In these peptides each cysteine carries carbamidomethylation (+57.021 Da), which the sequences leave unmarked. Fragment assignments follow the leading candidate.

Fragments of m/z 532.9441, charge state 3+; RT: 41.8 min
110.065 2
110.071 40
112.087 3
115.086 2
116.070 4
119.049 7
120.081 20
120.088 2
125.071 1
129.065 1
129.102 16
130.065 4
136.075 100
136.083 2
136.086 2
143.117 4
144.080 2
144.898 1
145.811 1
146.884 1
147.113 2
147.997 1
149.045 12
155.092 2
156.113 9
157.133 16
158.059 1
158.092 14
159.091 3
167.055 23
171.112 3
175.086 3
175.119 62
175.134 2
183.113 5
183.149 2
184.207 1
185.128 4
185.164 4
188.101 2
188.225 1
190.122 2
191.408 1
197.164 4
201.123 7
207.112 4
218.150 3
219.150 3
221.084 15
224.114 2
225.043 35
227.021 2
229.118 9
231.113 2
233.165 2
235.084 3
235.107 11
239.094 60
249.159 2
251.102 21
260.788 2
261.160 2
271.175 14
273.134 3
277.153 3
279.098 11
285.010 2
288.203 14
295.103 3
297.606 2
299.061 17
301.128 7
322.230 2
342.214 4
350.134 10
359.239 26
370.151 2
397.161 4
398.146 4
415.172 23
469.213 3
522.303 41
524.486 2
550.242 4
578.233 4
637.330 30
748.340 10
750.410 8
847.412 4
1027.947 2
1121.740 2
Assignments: 175.119 = y1+ +R; 288.203 = y2+ +I; 359.239 = y3+ +A; 522.303 = y4+ +Y; 637.330 = y5+ +D; 750.410 = y6+ +L; 415.172 = b3+ +YNH; 578.233 = b4+ +Y; 748.340 = b6+ +LG; 847.412 = b7+ +V; 158.092 = y1-NH3+; 271.175 = y2-NH3+; 342.214 = y3-NH3+; 397.161 = b3-H2O+; 398.146 = b3-NH3+; 550.242 = a4+; 143.117 = int(LG-CO); 157.133 = int(AI-CO); 171.112 = int(LG); 185.128 = int(AI); 201.123 = int(LD-CO); 207.112 = int(YA-CO); 229.118 = int(LD); 235.107 = int(YA); 249.159 = int(YL-CO); 251.102 = int(DY-CO); 273.134 = int(HY-CO); 277.153 = int(YL); 279.098 = int(DY); 301.128 = int(HY); 350.134 = int(DYA); 110.071 = imm. H; 112.087 = imm. R-NH3; 136.075 = imm. Y
Best match: YNHYLGVLDYAIR (confidence 99%)
Bonds covered: 9 of 12 | From protein: Outer membrane beta-barrel protein (F7D13_14785, A0ABX6EMC8) | Location: 113-125

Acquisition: The protein sample was treated with trypsin for digestion. Setup: Q Exactive Plus, HCD.